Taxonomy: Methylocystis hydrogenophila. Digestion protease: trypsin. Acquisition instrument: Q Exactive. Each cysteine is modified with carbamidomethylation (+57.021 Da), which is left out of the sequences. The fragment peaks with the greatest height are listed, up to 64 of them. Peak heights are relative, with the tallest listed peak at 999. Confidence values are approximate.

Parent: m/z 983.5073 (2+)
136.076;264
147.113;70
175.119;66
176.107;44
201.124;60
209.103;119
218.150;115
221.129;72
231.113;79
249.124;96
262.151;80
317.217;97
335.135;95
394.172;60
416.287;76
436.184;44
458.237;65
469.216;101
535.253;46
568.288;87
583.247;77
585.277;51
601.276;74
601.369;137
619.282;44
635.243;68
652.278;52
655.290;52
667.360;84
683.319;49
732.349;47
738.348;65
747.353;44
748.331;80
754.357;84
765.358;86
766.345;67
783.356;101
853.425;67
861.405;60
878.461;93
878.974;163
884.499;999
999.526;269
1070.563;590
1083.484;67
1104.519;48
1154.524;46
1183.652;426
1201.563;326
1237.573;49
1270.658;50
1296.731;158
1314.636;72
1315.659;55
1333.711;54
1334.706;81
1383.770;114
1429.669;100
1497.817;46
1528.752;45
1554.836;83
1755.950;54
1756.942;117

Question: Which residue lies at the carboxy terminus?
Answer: K (lysine).

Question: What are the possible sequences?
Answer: FTYGNSLIADPWGQVVAK [very high]

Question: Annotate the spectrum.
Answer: 136.08 imm(Y), 147.11 y1, 201.12 y2-17, 218.15 y2, 221.13 a2, 231.11 b2-18, 249.12 b2, 317.22 y3, 335.14 internal-YGN, 394.17 b3-18, 416.29 y4, 436.18 internal-TYGN, 568.29 internal-PWGQV, 583.25 b5, 601.37 y6, 652.28 b6-18, 667.36 internal-PWGQVV, 765.36 b7-18, 766.35 b7-17, 884.50 y8, 999.53 y9, 1070.56 y10, 1183.65 y11, 1296.73 y12, 1383.77 y13, 1497.82 y14, 1554.84 y15

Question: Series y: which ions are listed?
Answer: y1, y2, y3, y4, y6, y8, y9, y10, y11, y12, y13, y14 and y15.

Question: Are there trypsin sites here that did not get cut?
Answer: The peptide contains none.